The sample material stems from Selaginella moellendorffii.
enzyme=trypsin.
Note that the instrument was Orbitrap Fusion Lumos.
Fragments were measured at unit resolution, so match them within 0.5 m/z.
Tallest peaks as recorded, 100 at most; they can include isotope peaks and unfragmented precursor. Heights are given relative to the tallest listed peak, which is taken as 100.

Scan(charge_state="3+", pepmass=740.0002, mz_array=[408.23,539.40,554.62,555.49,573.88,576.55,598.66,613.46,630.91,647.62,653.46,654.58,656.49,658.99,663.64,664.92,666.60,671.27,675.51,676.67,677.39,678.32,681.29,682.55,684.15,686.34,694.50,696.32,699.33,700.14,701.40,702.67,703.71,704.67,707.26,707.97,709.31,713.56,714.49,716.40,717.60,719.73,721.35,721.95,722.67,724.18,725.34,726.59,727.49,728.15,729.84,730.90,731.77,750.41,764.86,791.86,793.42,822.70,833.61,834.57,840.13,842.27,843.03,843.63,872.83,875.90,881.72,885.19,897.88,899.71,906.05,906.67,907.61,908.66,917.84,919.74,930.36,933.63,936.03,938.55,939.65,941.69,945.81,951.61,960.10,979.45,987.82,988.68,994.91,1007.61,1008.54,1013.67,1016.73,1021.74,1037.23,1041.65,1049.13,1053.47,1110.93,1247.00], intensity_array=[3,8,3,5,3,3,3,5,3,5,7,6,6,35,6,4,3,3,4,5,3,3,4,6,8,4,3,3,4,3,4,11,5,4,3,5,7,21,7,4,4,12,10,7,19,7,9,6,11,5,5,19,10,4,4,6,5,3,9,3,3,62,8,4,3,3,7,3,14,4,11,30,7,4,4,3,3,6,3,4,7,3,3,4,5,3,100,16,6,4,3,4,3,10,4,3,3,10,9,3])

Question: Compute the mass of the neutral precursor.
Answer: A neutral mass of 2216.979 Da follows from (m/z − 1.00728) × 3.

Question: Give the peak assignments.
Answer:
| m/z | ion |
|---|---|
| 677.39 | y5 |
| 713.56 | y12^2 |
| 842.27 | y14^2 +WA |
| 987.82 | y16^2 +YQ |
| 658.99 | y16^3 |
| 702.67 | y17^3 +M |
| 793.42 | b6 |
| 906.05 | y15^2 or b15^2 |

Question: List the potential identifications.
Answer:
1. LMYQWANSDDDDSRLNFK (confidence 99%)

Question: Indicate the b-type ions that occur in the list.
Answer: b6.

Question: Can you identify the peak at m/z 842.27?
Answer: m/z 842.27: y14^2, the last 14 residues (WANSDDDDSRLNFK), charge 2+.

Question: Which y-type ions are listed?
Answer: y5, y12, y14, y16 and y17.

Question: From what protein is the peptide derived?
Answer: long-chain-alcohol oxidase (SELMODRAFT_116855, D8SH84), residues 30 to 47 (other genes whose proteins hold it: 2).